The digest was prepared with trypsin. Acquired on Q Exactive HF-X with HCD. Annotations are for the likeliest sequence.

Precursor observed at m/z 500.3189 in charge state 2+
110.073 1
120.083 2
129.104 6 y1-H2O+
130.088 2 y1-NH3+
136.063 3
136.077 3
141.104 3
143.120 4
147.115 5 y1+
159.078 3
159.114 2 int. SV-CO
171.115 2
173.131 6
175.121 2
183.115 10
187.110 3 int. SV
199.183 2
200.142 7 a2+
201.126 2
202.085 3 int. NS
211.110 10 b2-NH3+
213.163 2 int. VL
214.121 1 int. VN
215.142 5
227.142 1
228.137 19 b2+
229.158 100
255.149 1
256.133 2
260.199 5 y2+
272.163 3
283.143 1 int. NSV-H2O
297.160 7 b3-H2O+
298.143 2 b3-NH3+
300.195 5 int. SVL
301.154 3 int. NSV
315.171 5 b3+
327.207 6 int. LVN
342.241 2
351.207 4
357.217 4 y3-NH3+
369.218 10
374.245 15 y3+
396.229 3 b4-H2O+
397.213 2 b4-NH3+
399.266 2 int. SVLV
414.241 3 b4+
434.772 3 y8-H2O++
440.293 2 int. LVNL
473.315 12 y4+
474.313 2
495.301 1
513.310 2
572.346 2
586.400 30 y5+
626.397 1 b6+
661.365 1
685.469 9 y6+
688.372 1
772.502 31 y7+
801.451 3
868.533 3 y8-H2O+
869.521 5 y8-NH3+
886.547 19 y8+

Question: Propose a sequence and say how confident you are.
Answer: INSVLVNLK
Match confidence: very high

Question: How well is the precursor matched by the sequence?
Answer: Calculation gives m/z 500.3135, hence an error of +10.8 ppm.

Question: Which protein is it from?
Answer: DNA repair protein RecN (recN, A0AB35G050, Leuconostoc gelidum), residues 108 to 116 (other genes whose proteins hold it: 2).

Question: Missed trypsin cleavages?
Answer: No, none.